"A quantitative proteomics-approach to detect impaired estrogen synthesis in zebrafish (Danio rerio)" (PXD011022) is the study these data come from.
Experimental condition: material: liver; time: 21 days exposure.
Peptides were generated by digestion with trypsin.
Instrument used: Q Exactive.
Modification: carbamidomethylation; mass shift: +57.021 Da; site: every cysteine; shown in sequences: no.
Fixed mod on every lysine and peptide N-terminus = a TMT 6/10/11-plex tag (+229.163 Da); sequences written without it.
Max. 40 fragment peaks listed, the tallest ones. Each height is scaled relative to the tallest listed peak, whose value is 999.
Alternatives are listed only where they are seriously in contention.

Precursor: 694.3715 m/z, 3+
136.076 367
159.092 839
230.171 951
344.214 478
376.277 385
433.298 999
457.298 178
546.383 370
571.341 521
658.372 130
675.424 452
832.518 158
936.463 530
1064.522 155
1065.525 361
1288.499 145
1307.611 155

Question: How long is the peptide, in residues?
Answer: 14 amino acid residues.

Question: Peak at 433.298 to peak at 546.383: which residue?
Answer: The interval measures 113.085 and matches leucine or isoleucine (L/I), residue mass 113.084.

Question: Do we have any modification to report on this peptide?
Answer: Nope.

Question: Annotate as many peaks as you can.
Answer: 136.076 is immonium Y | 159.092 is immonium W | 230.171 is cleaved tag | 344.214 is b1 | 376.277 is y1 | 433.298 is y2 | 457.298 is b2 | 546.383 is y3 | 571.341 is b3 | 658.372 is b4 | 675.424 is y4 | 936.463 is b6 | 1064.522 is b7

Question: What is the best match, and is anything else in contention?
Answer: NINSYDQWGVELGK
Estimated probability: 99%

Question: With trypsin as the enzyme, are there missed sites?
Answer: No.